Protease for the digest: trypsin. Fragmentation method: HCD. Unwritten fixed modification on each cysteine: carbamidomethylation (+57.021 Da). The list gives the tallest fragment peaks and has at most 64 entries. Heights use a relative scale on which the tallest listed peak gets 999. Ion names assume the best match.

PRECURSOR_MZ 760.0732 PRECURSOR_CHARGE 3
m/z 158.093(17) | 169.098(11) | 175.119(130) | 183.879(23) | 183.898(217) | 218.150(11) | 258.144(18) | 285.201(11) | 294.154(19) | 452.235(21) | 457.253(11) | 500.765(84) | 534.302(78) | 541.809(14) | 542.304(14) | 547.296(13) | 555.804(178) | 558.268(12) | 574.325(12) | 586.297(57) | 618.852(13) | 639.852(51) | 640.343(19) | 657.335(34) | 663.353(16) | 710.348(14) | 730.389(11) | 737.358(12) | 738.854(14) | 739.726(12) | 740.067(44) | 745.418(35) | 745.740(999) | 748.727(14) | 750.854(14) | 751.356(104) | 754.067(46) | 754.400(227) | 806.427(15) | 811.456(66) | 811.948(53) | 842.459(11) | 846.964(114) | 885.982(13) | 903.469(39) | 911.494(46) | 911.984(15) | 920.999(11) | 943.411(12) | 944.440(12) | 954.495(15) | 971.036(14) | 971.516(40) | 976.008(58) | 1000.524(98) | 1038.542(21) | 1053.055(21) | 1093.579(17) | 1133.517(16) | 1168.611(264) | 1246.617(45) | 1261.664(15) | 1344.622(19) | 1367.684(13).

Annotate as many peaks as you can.
175.12: y(1), 806.43: y(8), 903.47: y(9), 452.24: y(9)^2, 1000.52: y(10), 500.77: y(10)^2, 1168.61: y(12), 811.46: y(16)^2, 846.96: y(17)^2, 911.49: y(18)^2, 976.01: y(19)^2, 457.25: b(3), 586.30: b(4), 657.34: b(5), 954.50: b(8), 555.80: b(9)^2, 639.85: b(11)^2, 158.09: y(1)-NH3, 737.36: b(6)-NH3, 1093.58: b(9)-NH3, 547.30: b(9)-NH3^2, 1261.66: b(11)-NH3, 754.07: precursor-H2O^3, 754.40: precursor-NH3^3, 169.10: int(AP), 258.14: int(ISG)

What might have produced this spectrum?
{"[Carbamyl]-KREEAPSLRPAPPPISGGGYR": 0.99}

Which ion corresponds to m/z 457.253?
m/z 457.253 is b(3): the first 3 residues (KRE), charge 1+.

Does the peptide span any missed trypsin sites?
The missed-cleavage count is 2, with no cut after K1 and R2.